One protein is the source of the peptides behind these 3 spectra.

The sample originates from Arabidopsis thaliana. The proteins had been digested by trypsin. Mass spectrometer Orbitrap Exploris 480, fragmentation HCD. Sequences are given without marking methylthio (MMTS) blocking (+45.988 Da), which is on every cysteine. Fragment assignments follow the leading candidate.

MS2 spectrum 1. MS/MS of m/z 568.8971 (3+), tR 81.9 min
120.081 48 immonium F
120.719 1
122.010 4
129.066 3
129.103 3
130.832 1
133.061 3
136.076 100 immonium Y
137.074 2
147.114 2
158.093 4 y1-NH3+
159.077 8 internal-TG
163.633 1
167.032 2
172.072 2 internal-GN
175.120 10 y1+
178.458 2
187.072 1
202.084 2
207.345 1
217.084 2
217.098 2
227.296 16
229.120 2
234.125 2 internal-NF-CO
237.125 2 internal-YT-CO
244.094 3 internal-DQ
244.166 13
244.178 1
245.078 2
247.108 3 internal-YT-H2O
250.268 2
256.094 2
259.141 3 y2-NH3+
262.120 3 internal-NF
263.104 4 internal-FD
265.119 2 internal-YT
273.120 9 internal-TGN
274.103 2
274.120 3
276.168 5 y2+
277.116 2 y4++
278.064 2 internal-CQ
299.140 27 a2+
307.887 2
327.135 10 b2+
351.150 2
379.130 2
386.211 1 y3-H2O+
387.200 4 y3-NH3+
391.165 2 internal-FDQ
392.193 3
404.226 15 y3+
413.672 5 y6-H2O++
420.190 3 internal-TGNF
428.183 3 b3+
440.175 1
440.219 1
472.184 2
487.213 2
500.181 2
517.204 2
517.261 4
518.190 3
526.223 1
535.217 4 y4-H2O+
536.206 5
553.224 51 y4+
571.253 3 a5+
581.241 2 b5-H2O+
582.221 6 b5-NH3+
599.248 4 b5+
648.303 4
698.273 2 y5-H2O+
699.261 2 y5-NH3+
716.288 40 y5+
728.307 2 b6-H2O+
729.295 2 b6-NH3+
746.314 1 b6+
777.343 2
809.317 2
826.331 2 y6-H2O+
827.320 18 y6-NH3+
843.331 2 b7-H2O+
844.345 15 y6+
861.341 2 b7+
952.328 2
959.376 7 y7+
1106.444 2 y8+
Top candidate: YYTGNFDQYCQTR (99%)

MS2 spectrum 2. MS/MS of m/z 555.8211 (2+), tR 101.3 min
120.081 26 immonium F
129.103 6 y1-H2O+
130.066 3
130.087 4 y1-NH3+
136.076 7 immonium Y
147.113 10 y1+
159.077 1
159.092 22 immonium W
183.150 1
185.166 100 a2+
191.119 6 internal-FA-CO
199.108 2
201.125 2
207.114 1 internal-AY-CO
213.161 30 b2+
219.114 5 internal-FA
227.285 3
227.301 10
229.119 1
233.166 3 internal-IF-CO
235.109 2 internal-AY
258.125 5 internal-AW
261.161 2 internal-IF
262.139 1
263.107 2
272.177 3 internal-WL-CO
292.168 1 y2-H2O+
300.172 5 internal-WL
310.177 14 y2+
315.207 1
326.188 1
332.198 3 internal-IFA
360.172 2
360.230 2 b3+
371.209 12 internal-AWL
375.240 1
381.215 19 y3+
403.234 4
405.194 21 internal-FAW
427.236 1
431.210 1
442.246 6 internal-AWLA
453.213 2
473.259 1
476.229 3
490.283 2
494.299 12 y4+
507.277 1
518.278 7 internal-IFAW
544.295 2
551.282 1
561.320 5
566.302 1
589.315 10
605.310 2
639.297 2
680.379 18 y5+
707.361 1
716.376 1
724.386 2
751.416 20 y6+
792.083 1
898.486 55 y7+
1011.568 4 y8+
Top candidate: VIFAWLAYK (99%)

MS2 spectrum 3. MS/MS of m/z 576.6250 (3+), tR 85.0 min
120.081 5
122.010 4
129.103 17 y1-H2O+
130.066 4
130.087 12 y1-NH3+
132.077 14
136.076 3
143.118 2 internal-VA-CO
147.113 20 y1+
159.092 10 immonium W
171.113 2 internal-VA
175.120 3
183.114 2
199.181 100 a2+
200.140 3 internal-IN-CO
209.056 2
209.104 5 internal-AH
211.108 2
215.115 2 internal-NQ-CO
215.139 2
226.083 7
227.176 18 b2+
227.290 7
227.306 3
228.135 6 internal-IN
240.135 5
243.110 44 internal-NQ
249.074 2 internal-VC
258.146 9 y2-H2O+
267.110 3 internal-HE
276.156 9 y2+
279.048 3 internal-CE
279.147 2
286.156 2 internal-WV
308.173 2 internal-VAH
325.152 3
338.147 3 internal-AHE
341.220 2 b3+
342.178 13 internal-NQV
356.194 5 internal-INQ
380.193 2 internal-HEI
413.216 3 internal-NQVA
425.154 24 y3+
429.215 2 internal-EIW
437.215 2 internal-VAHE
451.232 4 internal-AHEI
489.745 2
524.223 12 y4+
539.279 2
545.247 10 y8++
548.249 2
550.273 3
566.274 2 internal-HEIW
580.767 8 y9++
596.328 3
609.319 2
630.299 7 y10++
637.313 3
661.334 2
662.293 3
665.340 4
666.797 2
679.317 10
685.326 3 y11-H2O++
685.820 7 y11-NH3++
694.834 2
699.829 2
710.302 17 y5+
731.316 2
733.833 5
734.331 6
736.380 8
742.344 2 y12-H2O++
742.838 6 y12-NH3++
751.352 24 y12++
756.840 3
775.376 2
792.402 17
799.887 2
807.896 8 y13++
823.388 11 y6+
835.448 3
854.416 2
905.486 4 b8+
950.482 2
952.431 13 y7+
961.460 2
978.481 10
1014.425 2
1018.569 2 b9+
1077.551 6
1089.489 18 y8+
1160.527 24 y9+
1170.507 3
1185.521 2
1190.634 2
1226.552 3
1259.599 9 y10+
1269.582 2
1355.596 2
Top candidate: LINQVAHEIWVCEK (99%)

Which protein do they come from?
ABC transporter F family member 1 (ABCF1, Q9FJH6).

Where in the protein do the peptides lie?
YYTGNFDQYCQTR (289-301), VIFAWLAYK (507-515), LINQVAHEIWVCEK (557-570).

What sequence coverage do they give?
In residues: 36 of 595, or 6%.